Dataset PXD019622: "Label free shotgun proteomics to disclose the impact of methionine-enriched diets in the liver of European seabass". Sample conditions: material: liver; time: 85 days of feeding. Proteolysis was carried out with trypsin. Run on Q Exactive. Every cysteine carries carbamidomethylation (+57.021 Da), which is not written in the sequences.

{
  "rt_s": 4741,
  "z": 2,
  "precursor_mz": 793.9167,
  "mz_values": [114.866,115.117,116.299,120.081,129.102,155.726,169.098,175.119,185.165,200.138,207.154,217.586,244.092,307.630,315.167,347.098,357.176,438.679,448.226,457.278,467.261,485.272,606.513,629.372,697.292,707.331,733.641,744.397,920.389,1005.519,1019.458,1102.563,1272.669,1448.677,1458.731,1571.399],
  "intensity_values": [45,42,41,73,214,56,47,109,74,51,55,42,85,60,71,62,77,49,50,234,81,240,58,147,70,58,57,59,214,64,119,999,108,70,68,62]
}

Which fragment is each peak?
y1 at 175.119, y5 at 629.372, y6 at 744.397, y8 at 1005.519, y9 at 1102.563, y11 at 1272.669, y13 at 1458.731, b3 at 315.167, b5 at 485.272, b2-NH3 at 169.098, b5-H2O at 467.261, a5 at 457.278, int GEG at 244.092, int GEGL at 357.176, imm F at 120.081

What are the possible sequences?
{"KGEGLPNFDNINIR": "very strong, 99%"}

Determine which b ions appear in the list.
b3 and b5.

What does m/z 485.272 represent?
The annotation at m/z 485.272 is b5, which stands for the first 5 residues (KGEGL), charge 1+.

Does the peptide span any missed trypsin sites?
The sequence shows 1: after K1.

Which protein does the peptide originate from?
DnaJ homolog subfamily B member 11 (dnajb11, A0A8C4IZ11), residues 304 to 317.